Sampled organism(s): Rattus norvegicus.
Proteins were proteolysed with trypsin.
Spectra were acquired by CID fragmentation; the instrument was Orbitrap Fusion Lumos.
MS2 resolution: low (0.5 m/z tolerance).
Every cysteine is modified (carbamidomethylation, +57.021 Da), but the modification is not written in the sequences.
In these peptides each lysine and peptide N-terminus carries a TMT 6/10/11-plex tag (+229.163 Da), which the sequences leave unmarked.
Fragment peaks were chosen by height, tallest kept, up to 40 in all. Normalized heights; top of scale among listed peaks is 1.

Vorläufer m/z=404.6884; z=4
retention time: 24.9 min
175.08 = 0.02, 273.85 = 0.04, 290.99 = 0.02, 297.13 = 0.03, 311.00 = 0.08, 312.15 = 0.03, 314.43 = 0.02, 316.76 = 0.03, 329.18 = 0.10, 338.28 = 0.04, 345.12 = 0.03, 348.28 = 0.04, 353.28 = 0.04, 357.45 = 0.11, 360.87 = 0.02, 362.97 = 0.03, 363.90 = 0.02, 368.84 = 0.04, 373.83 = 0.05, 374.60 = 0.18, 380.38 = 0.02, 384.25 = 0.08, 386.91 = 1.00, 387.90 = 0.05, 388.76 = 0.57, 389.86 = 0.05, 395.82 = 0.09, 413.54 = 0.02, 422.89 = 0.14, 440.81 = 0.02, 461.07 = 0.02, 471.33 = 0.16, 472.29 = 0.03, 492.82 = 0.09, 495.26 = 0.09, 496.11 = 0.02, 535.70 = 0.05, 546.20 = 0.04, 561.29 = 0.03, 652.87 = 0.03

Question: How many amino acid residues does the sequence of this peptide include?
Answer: Length: 11 residues.

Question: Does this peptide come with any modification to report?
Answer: Yes, as follows: oxidation on M9.

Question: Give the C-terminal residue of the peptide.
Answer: R, that is, arginine.

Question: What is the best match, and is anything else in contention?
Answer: QHHGHDESM(+15.99)HR
Match confidence: 99%

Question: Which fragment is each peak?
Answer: 386.91 is b(8)^3 or y(6)-H2O^2 | 374.60 is y(9)^3 | 471.33 is b(6)^2 | 329.18 is y(8)^3 or y(5)-H2O^2 | 495.26 is b(2) | 492.82 is y(8)^2 | 395.82 is y(6)^2 | 546.20 is y(4) | 338.28 is y(5)^2 | 561.29 is y(9)^2 | 652.87 is b(9)^2 | 496.11 is b(2)+i | 175.08 is y(1)

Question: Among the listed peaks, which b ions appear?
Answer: b2, b6 and b9.

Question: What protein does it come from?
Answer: D-lactate dehydrogenase (cytochrome) (Ldhd, Q7TPJ4), residues 64 to 74.

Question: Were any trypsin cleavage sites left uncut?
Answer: None were missed.